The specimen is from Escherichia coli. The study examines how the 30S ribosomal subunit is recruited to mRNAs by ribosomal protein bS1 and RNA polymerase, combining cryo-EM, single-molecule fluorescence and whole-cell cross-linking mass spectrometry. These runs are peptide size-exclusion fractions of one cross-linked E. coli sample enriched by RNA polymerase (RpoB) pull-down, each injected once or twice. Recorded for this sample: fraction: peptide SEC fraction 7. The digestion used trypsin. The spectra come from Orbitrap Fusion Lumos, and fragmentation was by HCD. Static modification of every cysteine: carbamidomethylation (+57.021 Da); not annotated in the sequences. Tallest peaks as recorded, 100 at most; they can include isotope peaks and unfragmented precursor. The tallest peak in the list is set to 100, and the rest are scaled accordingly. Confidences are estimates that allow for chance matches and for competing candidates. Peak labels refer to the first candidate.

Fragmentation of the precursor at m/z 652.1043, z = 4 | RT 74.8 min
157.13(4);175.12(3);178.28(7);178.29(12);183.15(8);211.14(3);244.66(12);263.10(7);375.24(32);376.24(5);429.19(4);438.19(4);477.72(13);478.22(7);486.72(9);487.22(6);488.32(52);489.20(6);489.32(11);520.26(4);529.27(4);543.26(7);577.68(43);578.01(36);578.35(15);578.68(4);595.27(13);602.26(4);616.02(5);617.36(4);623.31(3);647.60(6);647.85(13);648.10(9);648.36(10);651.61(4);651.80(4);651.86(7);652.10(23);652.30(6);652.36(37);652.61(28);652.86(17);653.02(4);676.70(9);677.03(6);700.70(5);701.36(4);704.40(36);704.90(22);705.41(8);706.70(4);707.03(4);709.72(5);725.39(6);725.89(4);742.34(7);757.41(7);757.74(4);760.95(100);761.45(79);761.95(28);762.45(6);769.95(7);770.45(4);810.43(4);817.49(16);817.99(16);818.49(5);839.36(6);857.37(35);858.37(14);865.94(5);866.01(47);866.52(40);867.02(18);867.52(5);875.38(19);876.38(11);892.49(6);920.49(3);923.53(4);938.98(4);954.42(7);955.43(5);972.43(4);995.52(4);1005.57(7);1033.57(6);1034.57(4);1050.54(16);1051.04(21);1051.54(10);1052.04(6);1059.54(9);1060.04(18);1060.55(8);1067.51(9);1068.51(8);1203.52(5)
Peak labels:
175.12,y1 +R
375.24,y3 +TV
488.32,y4 +L
244.66,y4²⁺
617.36,y5 +E
704.40,y12²⁺
760.95,y13²⁺ +L
817.49,y14²⁺ +I
866.01,y15²⁺ +P
577.68,y15³⁺
923.53,y16²⁺ +D
616.02,y16³⁺
875.38,b7
438.19,b7²⁺
972.43,b8 +P
486.72,b8²⁺
543.26,b9²⁺ +I
1059.54,b18²⁺
706.70,b18³⁺
810.43,y7-NH3
595.27,b5-H2O
742.34,b6-H2O
857.37,b7-H2O
429.19,b7-H2O²⁺
954.42,b8-H2O
477.72,b8-H2O²⁺
1067.51,b9-H2O
725.39,b12-H2O²⁺
1050.54,b18-H2O²⁺
647.60,p-H2O⁴⁺
652.10,p⁴⁺
183.15,internal-PI-CO
211.14,internal-PI
263.10,internal-FD
489.20,internal-PEFD
376.24,y3 13C
478.22,b8-H2O²⁺ 13C
487.22,b8²⁺ 13C
489.32,y4 13C
578.01,y15³⁺ 13C
578.35,y15³⁺ 13C2
578.68,y15³⁺ 13C3
647.85,p-H2O⁴⁺ 13C
648.10,p-H2O⁴⁺ 13C2
648.36,p-H2O⁴⁺ 13C3
652.36,p⁴⁺ 13C
652.61,p⁴⁺ 13C2
652.86,p⁴⁺ 13C3
704.90,y12²⁺ 13C
705.41,y12²⁺ 13C2
707.03,b18³⁺ 13C
725.89,b12-H2O²⁺ 13C
761.45,y13²⁺ 13C
761.95,y13²⁺ 13C2
762.45,y13²⁺ 13C3
817.99,y14²⁺ 13C
818.49,y14²⁺ 13C2
858.37,b7-H2O 13C
866.52,y15²⁺ 13C
867.02,y15²⁺ 13C2
867.52,y15²⁺ 13C3
876.38,b7 13C
955.43,b8-H2O 13C
1051.04,b18-H2O²⁺ 13C
1051.54,b18-H2O²⁺ 13C2
1052.04,b18-H2O²⁺ 13C3
1060.04,b18²⁺ 13C
1060.55,b18²⁺ 13C2
1068.51,b9-H2O 13C
Peptide candidates:
- EEKPEFDPILLRPVDD[Dehydrated]LELTVR, probability 75%
- EEKPEFDPILLRPVD[Dehydrated]DLELTVR, probability 10%
Protein: DNA-directed RNA polymerase subunit alpha (rpoA, P0A7Z6) | Position in protein: 244-265 | Taxon: Escherichia coli